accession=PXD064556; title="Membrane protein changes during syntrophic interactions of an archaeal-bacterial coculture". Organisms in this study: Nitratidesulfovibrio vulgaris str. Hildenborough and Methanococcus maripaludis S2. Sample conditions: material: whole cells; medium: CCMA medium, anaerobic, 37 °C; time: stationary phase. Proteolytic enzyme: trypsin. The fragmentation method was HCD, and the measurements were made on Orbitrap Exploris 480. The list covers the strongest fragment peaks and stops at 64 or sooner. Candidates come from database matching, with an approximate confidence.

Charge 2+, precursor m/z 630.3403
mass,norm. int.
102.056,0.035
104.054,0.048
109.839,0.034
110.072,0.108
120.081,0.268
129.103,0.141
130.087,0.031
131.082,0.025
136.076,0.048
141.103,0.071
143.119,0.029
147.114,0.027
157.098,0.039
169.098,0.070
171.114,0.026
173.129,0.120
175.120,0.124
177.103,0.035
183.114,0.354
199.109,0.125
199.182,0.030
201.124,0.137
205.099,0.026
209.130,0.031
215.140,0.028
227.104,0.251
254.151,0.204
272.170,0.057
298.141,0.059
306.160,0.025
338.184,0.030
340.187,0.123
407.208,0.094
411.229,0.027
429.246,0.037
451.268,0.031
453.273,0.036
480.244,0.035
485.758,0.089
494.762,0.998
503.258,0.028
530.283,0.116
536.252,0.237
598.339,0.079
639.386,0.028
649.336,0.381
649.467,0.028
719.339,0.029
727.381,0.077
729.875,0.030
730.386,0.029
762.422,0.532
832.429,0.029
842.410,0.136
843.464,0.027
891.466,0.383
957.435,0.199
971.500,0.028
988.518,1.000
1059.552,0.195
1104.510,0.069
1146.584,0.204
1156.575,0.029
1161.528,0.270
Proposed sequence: LSAPELLETMR, 99%
PTMs: none
Monoisotopic mass: 1258.6591 Da
Mass error: +5.5 ppm
Source protein: Formate dehydrogenase accessory protein FdhD, putative (DVU_0578, Q72EK0)
Stretches of unproven order: none
Ion assignments:
175.120	y1
306.160	y2
407.208	y3
536.252	y4
649.336	y5
762.422	y6
891.466	y7
988.518	y8
494.762	y8²⁺
1059.552	y9
530.283	y9²⁺
1146.584	y10
201.124	b2
971.500	y8-NH3
485.758	y8-H2O²⁺
183.114	b2-H2O
254.151	b3-H2O
480.244	b5-H2O
173.129	a2
141.103	AP-CO internal
169.098	AP internal
199.109	PE-CO internal
227.104	PE internal
298.141	APE internal
340.187	PEL internal
411.229	APEL internal
453.273	PELL internal
102.056	imm(E)
104.054	imm(M)
Apparently also in the isolation window: VGFDDEFLYR (2+), giving b2 157.098, y2 338.184, y3 451.268, y4 598.339, y5 727.381, y6 842.410, y7 957.435, y8 1104.510, y9 1161.528